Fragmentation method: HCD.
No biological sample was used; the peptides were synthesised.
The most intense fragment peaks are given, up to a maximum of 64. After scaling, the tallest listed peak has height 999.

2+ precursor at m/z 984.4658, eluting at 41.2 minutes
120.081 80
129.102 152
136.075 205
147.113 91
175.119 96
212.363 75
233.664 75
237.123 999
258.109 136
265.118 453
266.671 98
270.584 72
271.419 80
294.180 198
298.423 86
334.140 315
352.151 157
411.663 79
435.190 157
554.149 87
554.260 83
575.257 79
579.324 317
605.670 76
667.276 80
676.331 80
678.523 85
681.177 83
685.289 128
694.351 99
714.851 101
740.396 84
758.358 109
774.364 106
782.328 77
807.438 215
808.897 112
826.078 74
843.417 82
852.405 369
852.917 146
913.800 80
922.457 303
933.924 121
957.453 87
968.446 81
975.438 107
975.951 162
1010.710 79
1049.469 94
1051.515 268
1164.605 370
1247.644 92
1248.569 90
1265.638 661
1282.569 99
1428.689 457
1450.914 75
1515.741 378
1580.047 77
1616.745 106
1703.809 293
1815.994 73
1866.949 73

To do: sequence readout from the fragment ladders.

Precursor at m/z 984.4658 and 2+, hence neutral mass 1966.917 Da.

From a start of water plus a proton (19.018), the y ions read from the C-terminal end:
y1 147.113: +128.095 = K
y2 294.180: +147.067 = F
y4 579.324: +285.144 = tentatively E + R, or V + W, order unknown
y5 694.351: +115.027 = D
y6 807.438: +113.087 = L/I
y7 922.457: +115.019 = D
y8 1051.515: +129.058 = E
y9 1164.605: +113.090 = L/I
y10 1265.638: +101.033 = T
y11 1428.689: +163.051 = Y
y12 1515.741: +87.052 = S
y14 1703.809: +188.068 = tentatively G + M, or S + T, order unknown
Delta mass, final y ion to intact peptide (MH+): 264.12 = tentatively T + Y, order unknown

b-ion ladder, read starting at the N-terminus, from a single proton (1.007):
b2 265.118: +264.111 = tentatively T + Y, order unknown
b3 352.151: +87.033 = S

From b 352.151, y 1515.741 and the neutral mass: 101.04 = T

From these steps alone: <264.111>STSYTLEDLD<285.144>FK. L is written for L/I.

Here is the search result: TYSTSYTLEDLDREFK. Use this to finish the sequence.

264.111 Da is TY, whose residues add up to 264.111.
285.144 Da is RE, whose residues add up to 285.144.
Calculated mass 1966.916 Da; observed 1966.917 Da.

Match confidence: 0.99
Peak annotations:
147.113 y1+
294.180 y2+
579.324 y4+
694.351 y5+
807.438 y6+
922.457 y7+
1051.515 y8+
1164.605 y9+
1265.638 y10+
1428.689 y11+
714.851 y11++
1515.741 y12+
758.358 y12++
808.897 y13++
1703.809 y14+
852.405 y14++
933.924 y15++
265.118 b2+
352.151 b3+
129.102 y1-H2O+
676.331 y5-H2O+
1247.644 y10-H2O+
843.417 y14-H2O++
334.140 b3-H2O+
435.190 b4-H2O+
685.289 b6-H2O+
237.123 a2+
975.951 precursor-NH3++
120.081 imm F
136.075 imm Y